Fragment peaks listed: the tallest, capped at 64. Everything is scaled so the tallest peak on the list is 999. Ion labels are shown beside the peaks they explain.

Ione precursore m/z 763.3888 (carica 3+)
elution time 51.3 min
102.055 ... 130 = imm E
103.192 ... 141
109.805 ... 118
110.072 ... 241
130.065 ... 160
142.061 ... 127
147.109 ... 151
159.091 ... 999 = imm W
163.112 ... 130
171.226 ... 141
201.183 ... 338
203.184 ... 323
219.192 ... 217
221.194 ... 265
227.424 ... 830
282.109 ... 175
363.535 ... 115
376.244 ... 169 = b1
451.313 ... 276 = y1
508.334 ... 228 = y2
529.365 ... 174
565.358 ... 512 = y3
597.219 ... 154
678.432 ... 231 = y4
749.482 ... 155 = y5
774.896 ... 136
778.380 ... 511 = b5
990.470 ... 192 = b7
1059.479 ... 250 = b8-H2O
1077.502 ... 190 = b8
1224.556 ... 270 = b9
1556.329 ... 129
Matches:
1. [iTRAQ8plex]-AEGSEPDSFWEALGGK[iTRAQ8plex] (confidence 99%)
Modified residues: an iTRAQ 8-plex tag on the N-terminus and an iTRAQ 8-plex tag on K16
Chemical formula: C88[13C]14H154N24[15N]2O33
Precursor error: -6.0 ppm
Share of listed intensity explained: 50%
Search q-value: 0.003
Neutral mass: 2287.145 Da
Specificity: one end was not made by the enzyme
Order not shown by the fragments: E2-E5, P6-D7, W10-E11

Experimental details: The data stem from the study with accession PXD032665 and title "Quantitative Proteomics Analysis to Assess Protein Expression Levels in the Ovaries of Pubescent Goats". Source organism: Capra hircus. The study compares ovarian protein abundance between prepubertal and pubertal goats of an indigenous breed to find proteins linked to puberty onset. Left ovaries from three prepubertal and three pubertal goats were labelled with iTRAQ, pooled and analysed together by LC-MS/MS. Sample details: strain: Anhui white goat; material: ovary; itraq mix: prepubertal and pubertal ovaries. Proteolysis: trypsin. The instrument used was Q Exactive HF.